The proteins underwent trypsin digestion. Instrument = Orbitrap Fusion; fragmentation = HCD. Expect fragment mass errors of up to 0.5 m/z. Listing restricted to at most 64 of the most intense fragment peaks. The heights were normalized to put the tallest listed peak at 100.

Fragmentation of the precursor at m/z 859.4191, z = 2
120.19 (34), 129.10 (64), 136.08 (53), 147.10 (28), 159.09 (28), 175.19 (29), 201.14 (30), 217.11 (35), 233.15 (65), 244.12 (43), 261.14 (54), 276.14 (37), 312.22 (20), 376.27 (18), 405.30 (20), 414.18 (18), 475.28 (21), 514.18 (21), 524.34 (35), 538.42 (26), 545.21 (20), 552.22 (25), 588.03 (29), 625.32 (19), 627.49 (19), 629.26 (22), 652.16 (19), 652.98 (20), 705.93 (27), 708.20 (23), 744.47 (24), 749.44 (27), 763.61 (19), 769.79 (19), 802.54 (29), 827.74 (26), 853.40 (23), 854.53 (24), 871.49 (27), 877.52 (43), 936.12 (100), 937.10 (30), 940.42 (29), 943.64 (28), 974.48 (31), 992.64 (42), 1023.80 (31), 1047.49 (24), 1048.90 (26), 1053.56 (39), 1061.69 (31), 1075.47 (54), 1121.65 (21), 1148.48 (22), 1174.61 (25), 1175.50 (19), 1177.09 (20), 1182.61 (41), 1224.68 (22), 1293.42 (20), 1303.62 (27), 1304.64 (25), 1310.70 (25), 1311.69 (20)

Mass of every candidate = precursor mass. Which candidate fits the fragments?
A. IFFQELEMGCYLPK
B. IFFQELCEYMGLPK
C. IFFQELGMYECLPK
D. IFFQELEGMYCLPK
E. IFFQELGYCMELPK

B, that is, IFFQELCEYMGLPK.

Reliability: 99%
Ions assigned: y1 = 147.10, y2 = 244.12, y4 = 414.18, y5 = 545.21, y8 = 940.42, y9 = 1053.56, y10 = 1182.61, y11 = 1310.70, b2 = 261.14, y1-H2O = 129.10, a2 = 233.15, a7 = 853.40, Imm-F = 120.19, Imm-Y = 136.08, y11+i = 1311.69